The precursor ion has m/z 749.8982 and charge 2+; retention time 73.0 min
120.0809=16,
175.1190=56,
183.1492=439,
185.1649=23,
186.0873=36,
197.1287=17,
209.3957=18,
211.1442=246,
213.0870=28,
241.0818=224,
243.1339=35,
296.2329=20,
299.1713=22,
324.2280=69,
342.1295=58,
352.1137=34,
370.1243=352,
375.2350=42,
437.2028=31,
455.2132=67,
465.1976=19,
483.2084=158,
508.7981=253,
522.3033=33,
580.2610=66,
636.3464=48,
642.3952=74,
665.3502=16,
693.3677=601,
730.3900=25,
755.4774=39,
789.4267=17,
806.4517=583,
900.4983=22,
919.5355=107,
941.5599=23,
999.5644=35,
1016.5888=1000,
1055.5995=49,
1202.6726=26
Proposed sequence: [-17.0265]-QEELPIIGNFSLR - 99%
Elemental formula: C68H107N17O21; Mass error: -0.6 ppm; Matched intensity: 91%; Backbone bonds with an ion: 10 of 12; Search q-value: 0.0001; Protein's organism: Synechocystis sp.; Neutral mass: 1497.782 Da
Explained peaks:
m/z 120.0809: F immonium
m/z 175.1190: y1
m/z 183.1492: int(LP-CO)
m/z 211.1442: int(LP)
m/z 213.0870: a2
m/z 241.0818: b2
m/z 243.1339: int(EL)
m/z 324.2280: int(LPI)
m/z 342.1295: a3
m/z 352.1137: b3-H2O
m/z 370.1243: b3
m/z 375.2350: y3
m/z 455.2132: a4
m/z 465.1976: b4-H2O
m/z 483.2084: b4
m/z 508.7981: y9(2+)
m/z 522.3033: y4
m/z 580.2610: b5
m/z 636.3464: y5
m/z 693.3677: y6
m/z 789.4267: y7-NH3
m/z 806.4517: y7
m/z 919.5355: y8
m/z 999.5644: y9-NH3
m/z 1016.5888: y9

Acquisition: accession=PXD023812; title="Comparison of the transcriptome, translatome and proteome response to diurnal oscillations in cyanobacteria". Sample: Synechocystis sp. PCC 6803 substr. GT-I. Conditions of this sample: strain: PCC 6803 substrain GT-I; material: cells; medium: BG-11; setting: turbidostat photobioreactor, artificial day-night light regime, 7% CO2. The peptides come from proteins digested with trypsin. Note that the data were acquired on Q Exactive HF with HCD fragmentation.